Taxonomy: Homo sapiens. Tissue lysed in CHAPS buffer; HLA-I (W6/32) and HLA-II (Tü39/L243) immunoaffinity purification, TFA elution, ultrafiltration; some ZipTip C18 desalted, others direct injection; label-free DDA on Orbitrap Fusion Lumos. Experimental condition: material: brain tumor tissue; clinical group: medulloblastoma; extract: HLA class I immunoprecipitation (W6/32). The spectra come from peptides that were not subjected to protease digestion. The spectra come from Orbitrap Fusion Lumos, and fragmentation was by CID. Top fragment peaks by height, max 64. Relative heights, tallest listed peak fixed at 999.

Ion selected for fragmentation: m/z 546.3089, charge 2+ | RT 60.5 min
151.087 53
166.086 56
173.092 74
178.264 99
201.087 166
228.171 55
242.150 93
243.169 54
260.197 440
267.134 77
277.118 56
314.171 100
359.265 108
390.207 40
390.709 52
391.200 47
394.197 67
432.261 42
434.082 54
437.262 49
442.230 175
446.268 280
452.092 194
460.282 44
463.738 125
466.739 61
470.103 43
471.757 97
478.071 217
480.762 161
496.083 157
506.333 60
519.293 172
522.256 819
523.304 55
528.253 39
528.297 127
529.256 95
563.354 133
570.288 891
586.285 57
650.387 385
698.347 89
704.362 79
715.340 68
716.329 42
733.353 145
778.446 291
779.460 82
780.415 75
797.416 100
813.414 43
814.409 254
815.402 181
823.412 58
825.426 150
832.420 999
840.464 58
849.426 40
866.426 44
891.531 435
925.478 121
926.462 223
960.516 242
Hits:
1. AELQSGFVKL, 99%
Modified residues: none; Elemental formula: C50H82N12O15; Monoisotopic mass: 1090.6023 Da; Precursor mass error: +0.9 ppm; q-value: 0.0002; Source protein: Golgin subfamily A member 2 (GOLGA2, Q08379); Species: Homo sapiens
Interpreted peaks:
151.087 53 n/a
166.086 56 n/a
173.092 74 a2
178.264 99 n/a
201.087 166 b2
228.171 55 internal-VK
242.150 93 internal-LQ
243.169 54 y2-NH3
260.197 440 y2
267.134 77 n/a
277.118 56 n/a
314.171 100 b3
359.265 108 y3
390.207 40 n/a
390.709 52 n/a
391.200 47 internal-SGFV
394.197 67 n/a
432.261 42 internal-GFVK
434.082 54 n/a
437.262 49 y8-H2O++
442.230 175 b4
446.268 280 y8++
452.092 194 n/a
460.282 44 n/a
463.738 125 n/a
466.739 61 n/a
470.103 43 n/a
471.757 97 b9-H2O++
478.071 217 n/a
480.762 161 b9++
496.083 157 n/a
506.333 60 y4
519.293 172 n/a
522.256 819 n/a
523.304 55 n/a
528.253 39 n/a
528.297 127 n/a
529.256 95 b5
563.354 133 y5
570.288 891 n/a
586.285 57 b6
650.387 385 y6
698.347 89 n/a
704.362 79 n/a
715.340 68 b7-H2O
716.329 42 b7-NH3
733.353 145 b7
778.446 291 y7
779.460 82 n/a
780.415 75 n/a
797.416 100 n/a
813.414 43 n/a
814.409 254 b8-H2O
815.402 181 n/a
823.412 58 n/a
825.426 150 n/a
832.420 999 b8
840.464 58 n/a
849.426 40 n/a
866.426 44 n/a
891.531 435 y8
925.478 121 n/a
926.462 223 n/a
960.516 242 b9